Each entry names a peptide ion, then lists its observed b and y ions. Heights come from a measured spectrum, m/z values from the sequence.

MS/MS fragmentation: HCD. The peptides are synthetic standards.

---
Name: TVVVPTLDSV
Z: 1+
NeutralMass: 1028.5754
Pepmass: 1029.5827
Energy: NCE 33
ms2:
  118.086: 1  # y1
  201.123: 75  # b2
  205.118: 12  # y2
  300.192: 100  # b3
  320.145: 5  # y3
  399.260: 10  # b4
  433.229: 8  # y4
  496.313: 1  # b5
  534.277: 4  # y5
  631.330: 93  # y6
  710.445: 1  # b7
  730.398: 11  # y7

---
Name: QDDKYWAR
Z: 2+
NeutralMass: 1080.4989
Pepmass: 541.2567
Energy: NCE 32
ms2:
  175.119: 100  # y1
  246.156: 26  # y2
  362.200: 12  # y5++
  419.714: 22  # y6++
  432.235: 65  # y3
  595.299: 76  # y4
  838.421: 37  # y6
  953.448: 23  # y7

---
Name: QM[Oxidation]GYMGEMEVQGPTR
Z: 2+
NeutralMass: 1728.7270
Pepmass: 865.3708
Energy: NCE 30
ms2:
  175.119: 4  # y1
  276.101: 10  # b2
  333.123: 3  # b3
  373.219: 5  # y3
  430.241: 32  # y4
  496.186: 5  # b4
  558.299: 29  # y5
  657.368: 21  # y6
  786.410: 24  # y7
  917.451: 38  # y8
  1046.494: 19  # y9
  1103.515: 100  # y10
  1234.555: 50  # y11
  1454.640: 37  # y13

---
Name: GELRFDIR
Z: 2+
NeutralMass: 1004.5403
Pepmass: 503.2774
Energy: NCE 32
ms2:
  175.119: 9  # y1
  187.071: 2  # b2
  288.203: 100  # y2
  300.155: 1  # b3
  353.703: 1  # y5++
  359.680: 1  # b6++
  403.230: 1  # y3
  410.245: 16  # y6++
  456.257: 2  # b4
  550.298: 2  # y4
  603.325: 1  # b5
  718.352: 73  # b6
  831.436: 2  # b7

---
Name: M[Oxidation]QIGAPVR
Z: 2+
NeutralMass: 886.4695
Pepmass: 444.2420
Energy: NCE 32
ms2:
  175.119: 14  # y1
  221.642: 1  # y4++
  274.187: 1  # y2
  276.101: 27  # b2
  306.695: 1  # y6++
  371.240: 25  # y3
  389.185: 14  # b3
  442.277: 9  # y4
  446.207: 1  # b4
  499.299: 100  # y5
  517.244: 1  # b5
  612.383: 60  # y6
  740.441: 8  # y7

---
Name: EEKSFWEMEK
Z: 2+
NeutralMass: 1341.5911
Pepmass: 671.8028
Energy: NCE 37
ms2:
  147.113: 100  # y1
  276.155: 15  # y2
  407.196: 28  # y3
  474.219: 5  # b4
  536.238: 17  # y4
  542.760: 5  # y8++
  722.318: 18  # y5
  807.367: 2  # b6
  936.410: 2  # b7
  956.418: 26  # y7
  1084.513: 6  # y8